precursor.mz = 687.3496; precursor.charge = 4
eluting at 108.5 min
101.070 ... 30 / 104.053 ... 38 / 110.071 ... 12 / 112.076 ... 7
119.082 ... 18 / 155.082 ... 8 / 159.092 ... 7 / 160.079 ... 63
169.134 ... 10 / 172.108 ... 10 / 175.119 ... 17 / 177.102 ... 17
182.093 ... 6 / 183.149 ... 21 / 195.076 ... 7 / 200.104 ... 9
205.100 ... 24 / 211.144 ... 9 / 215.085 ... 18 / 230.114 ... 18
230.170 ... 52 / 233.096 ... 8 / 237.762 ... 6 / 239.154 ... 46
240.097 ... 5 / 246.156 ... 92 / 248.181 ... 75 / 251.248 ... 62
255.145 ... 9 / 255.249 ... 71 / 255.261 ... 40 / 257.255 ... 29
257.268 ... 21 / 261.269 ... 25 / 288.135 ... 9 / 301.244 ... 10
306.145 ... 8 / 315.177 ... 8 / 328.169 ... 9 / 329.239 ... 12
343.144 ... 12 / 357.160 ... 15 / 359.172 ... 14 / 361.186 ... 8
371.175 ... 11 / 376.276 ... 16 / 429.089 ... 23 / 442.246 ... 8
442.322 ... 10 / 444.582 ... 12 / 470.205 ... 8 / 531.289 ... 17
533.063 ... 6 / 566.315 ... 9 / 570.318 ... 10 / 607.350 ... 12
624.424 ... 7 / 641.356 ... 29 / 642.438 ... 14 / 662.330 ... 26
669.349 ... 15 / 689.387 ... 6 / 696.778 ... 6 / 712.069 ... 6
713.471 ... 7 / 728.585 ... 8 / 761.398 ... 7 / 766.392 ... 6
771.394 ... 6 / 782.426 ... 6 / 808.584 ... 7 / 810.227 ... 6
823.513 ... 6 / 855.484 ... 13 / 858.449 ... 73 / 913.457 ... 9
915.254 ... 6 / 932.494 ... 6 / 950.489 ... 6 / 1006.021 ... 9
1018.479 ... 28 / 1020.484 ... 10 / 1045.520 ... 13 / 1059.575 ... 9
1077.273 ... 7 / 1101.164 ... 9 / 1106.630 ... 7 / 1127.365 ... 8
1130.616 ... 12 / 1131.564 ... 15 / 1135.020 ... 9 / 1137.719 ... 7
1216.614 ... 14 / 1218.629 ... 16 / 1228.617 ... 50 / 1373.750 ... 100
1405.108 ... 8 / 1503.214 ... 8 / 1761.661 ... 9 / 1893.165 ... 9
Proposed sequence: [TMT6plex]-MTQAGFTIAGSSHPIC[Carbamidomethyl]PVMLGDAR
Confidence in the match: 90%
PTMs: a TMT 6/10/11-plex tag on the N-terminus and carbamidomethylation on C16; Formula: C115[13C]4H193N32[15N]O35S3; Calculated monoisotopic mass: 2745.3604 Da; Matched intensity: 29%; Backbone bonds with an ion: 10 of 23; From protein: 2-amino-3-ketobutyrate coenzyme A ligase, mitochondrial (A0A3Q2C8Y7); Residues: 342-365; Taxon: Cyprinodon variegatus; Observed mass: 2745.369 Da; Residues the ladder does not order: M1-H13, L20-G21
Marked peaks: 246.156 y2, 858.449 y8, 230.170 tag ion, 1228.617 y11, 104.053 imm(M), 101.070 imm(Q), 1018.479 y9, 662.330 y6, 531.289 y5, 175.119 y1, 357.160 int(C[Carbamidomethyl]PV), 1131.564 y10, 110.071 imm(H), 371.175 int(PIC[Carbamidomethyl]), 328.169 int(PVM), 288.135 int(GFT-18), 306.145 int(GFT), 361.186 y3, 761.398 y7

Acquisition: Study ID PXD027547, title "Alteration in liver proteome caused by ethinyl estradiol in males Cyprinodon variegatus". This sample is of Cyprinodon variegatus origin. Experimental condition: run type: fraction series; material: liver; sex: male; TMT mix: 5 ethinyl estradiol 100 ng/L pools and 5 solvent control (DMSO) pools; time: 7 days exposure. The protease here was trypsin. The instrument was LTQ Orbitrap Elite.